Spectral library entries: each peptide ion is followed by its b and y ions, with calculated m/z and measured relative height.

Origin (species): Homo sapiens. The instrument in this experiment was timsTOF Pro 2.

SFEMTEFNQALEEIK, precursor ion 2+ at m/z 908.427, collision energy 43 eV
364.150	74	b(3)
389.239	40	y(3)
495.191	77	b(4)
518.282	100	y(4)
596.238	39	b(5)
631.366	73	y(5)
702.403	32	y(6)
725.281	41	b(6)
830.462	39	y(7)
944.505	26	y(8)
986.392	50	b(8)
1091.573	72	y(9)
1114.451	34	b(9)
1185.488	32	b(10)
1220.616	37	y(10)
1321.663	62	y(11)
1452.704	39	y(12)

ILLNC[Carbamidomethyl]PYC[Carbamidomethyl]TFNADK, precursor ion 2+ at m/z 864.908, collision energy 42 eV
227.175	96	b(2)
333.177	64	y(3)
340.259	22	b(3)
447.220	41	y(4)
454.302	36	b(4)
614.333	23	b(5)
695.336	50	y(6)
711.386	14	b(6)
855.367	27	y(7)
874.449	7	b(7)
1018.430	16	y(8)
1034.480	27	b(8)
1115.483	100	y(9)
1275.513	20	y(10)
1389.556	33	y(11)
1502.640	17	y(12)

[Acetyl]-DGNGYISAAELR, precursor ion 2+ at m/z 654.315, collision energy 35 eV
288.203	55	y(2)
386.131	66	b(4)
417.246	53	y(3)
488.283	64	y(4)
549.194	69	b(5)
559.320	74	y(5)
646.352	88	y(6)
662.278	75	b(6)
759.436	88	y(7)
820.347	37	b(8)
922.499	100	y(8)
979.521	69	y(9)
1020.427	61	b(10)

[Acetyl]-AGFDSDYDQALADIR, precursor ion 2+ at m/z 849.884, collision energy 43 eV
288.203	57	y(2)
403.230	27	y(3)
433.172	43	b(4)
474.267	93	y(4)
587.351	47	y(5)
658.388	100	y(6)
786.447	63	y(7)
901.474	80	y(8)
913.321	15	b(8)
1064.537	49	y(9)
1179.564	17	y(10)
1266.596	14	y(11)
1381.623	15	y(12)
1528.691	33	y(13)

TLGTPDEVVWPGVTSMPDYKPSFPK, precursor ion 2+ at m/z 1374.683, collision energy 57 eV
575.319	65	y(5)
703.414	51	y(6)
714.330	58	b(7)
813.399	66	b(8)
866.477	50	y(7)
912.467	77	b(9)
981.504	100	y(8)
1078.557	85	y(9)
1098.547	36	b(10)
1397.677	39	y(12)
1496.745	98	y(13)
1553.767	30	y(14)
1650.820	59	y(15)

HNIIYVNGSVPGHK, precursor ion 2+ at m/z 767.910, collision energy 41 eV
252.109	55	b(2)
341.193	18	y(3)
365.193	62	b(3)
438.246	100	y(4)
478.277	78	b(4)
537.314	74	y(5)
641.341	23	b(5)
681.368	49	y(7)
740.409	48	b(6)
795.411	74	y(8)
854.452	25	b(7)
998.505	60	b(9)
1057.542	30	y(10)
1097.574	41	b(10)
1170.627	54	y(11)
1194.627	39	b(11)
1283.711	46	y(12)

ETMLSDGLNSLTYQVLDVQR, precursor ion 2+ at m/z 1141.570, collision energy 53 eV
231.098	88	b(2)
303.178	57	y(2)
362.138	60	b(3)
402.246	73	y(3)
475.222	86	b(4)
517.273	79	y(4)
562.254	38	b(5)
630.357	100	y(5)
677.281	74	b(6)
729.425	37	y(6)
734.303	71	b(7)
847.387	30	b(8)
857.484	91	y(7)
961.430	63	b(9)
1020.547	86	y(8)
1048.462	56	b(10)
1121.595	73	y(9)
1234.679	33	y(10)
1321.711	25	y(11)
1435.754	68	y(12)
1652.784	27	b(15)

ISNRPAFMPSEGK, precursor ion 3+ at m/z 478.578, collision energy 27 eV
315.166	45	b(3)
333.177	35	y(3)
393.716	35	b(7) 2+
420.209	46	y(4)
471.267	23	b(4)
517.262	100	y(5)
560.284	15	y(10) 2+
617.306	38	y(11) 2+
639.357	23	b(6)
648.302	21	y(6)
660.822	53	y(12) 2+
786.426	37	b(7)
795.371	9	y(7)
866.408	26	y(8)
917.466	25	b(8)
963.460	12	y(9)

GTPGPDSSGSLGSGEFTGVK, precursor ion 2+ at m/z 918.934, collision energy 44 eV
303.203	4	y(3)
313.151	41	b(4)
404.250	48	y(4)
525.230	44	b(6)
551.319	38	y(5)
612.262	70	b(7)
680.361	59	y(6)
699.294	29	b(8)
737.383	100	y(7)
756.316	29	b(9)
824.415	61	y(8)
843.348	45	b(10)
881.436	73	y(9)
956.432	49	b(11)
994.520	55	y(10)
1081.552	64	y(11)
1100.485	4	b(13)
1138.574	39	y(12)
1225.606	54	y(13)
1286.550	30	b(15)
1312.638	61	y(14)
1427.665	25	y(15)
1581.739	11	y(17)

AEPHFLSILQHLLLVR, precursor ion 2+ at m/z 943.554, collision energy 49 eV
387.271	60	y(3)
435.199	45	b(4)
500.355	100	y(4)
582.267	61	b(5)
613.440	40	y(5)
695.351	35	b(6)
750.498	37	y(6)
782.383	41	b(7)
878.557	48	y(7)
895.467	28	b(8)
991.641	74	y(8)
1008.551	24	b(9)
1191.757	47	y(10)
1304.841	74	y(11)
1451.910	40	y(12)

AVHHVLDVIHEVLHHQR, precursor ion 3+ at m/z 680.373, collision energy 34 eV
308.172	38	b(3)
440.236	100	y(3)
445.231	54	b(4)
528.278	77	y(8) 2+
544.299	41	b(5)
577.295	50	y(4)
625.836	45	b(11) 2+
657.383	50	b(6)
690.379	57	y(5)
691.868	53	y(11) 2+
748.410	45	y(12) 2+
772.410	6	b(7)
789.448	26	y(6)
797.944	55	y(13) 2+
866.474	54	y(14) 2+
871.478	35	b(8)
918.490	39	y(7)
984.562	46	b(9)
1055.549	37	y(8)

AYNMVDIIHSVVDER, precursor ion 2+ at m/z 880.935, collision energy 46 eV
304.162	99	y(2)
349.151	89	b(3)
480.191	59	b(4)
518.257	54	y(4)
579.260	34	b(5)
617.325	64	y(5)
694.286	62	b(6)
704.357	72	y(6)
807.371	80	b(7)
841.416	100	y(7)
954.500	74	y(8)
1067.584	53	y(9)
1144.546	61	b(10)
1182.611	39	y(10)
1281.680	34	y(11)

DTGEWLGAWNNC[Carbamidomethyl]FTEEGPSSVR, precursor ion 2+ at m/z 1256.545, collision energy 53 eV
217.082	6	b(2)
403.146	44	b(4)
545.304	48	y(5)
589.225	100	b(5)
602.326	58	y(6)
702.309	64	b(6)
731.368	69	y(7)
759.331	44	b(7)
830.368	81	b(8)
860.411	89	y(8)
1016.447	59	b(9)
1108.527	35	y(10)
1130.490	51	b(10)
1382.600	35	y(12)
1496.643	76	y(13)

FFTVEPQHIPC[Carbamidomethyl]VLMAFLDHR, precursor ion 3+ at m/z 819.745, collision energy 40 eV
295.144	32	b(2)
312.178	58	y(2)
396.192	38	b(3)
427.205	44	y(3)
445.221	41	y(7) 2+
493.740	50	b(8) 2+
495.260	25	b(4)
540.289	31	y(4)
624.303	25	b(5)
678.824	33	b(11) 2+
679.839	34	y(11) 2+
687.357	53	y(5)
728.358	3	b(12) 2+
758.394	100	y(6)
804.911	63	y(13) 2+
850.420	21	b(14) 2+
889.435	47	y(7)
917.466	13	y(15) 2+
981.987	25	y(16) 2+
986.473	31	b(8)
1002.519	62	y(8)
1031.522	24	y(17) 2+
1073.529	32	b(18) 2+
1082.046	15	y(18) 2+
1099.557	27	b(9)
1101.587	10	y(9)
1358.671	38	y(11)